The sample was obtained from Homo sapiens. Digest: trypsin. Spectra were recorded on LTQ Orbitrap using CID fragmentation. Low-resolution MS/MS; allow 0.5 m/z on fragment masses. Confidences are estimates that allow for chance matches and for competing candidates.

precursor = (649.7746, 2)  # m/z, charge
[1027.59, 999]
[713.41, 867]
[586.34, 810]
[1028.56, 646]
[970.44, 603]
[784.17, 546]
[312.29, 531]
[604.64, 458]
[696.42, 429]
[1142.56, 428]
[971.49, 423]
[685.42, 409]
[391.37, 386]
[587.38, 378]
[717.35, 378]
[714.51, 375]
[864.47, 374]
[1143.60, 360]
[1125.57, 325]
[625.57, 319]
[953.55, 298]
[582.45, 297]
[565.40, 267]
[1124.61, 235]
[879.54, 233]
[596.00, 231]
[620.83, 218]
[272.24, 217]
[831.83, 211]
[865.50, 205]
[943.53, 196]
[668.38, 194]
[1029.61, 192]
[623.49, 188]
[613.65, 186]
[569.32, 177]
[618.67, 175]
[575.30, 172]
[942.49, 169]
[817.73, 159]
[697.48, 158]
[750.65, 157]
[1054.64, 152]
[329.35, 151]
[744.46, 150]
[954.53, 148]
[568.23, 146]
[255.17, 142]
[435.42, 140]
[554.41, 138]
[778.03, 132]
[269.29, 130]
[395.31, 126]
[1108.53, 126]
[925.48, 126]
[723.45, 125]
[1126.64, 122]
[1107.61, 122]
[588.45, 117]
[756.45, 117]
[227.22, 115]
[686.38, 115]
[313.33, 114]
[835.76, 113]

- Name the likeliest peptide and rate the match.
  RDYFMPC[+57.0215]PGR
Probability: 99%
Could also be: nothing close

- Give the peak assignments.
  b2-NH3 (255.17) | b2 (272.24) | y3-NH3 (312.29) | y3 (329.35) | b3 (435.42) | b4-NH3 (565.40) | y5-NH3 (569.32) | b4 (582.45) | y5 (586.34) | y5+i (587.38) | b5 (713.41) | b5+i (714.51) | y6 (717.35) | y7 (864.47) | y7+i (865.50) | a7 (942.49) | b7 (970.44) | b7+i (971.49) | y8 (1027.59) | y8+i (1028.56) | b9-NH3 (1107.61) | b9 (1124.61) | y9 (1142.56) | y9+i (1143.60)

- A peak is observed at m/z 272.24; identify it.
  The ion observed at m/z 272.24 is b2. It represents the first 2 residues (RD), charge 1+.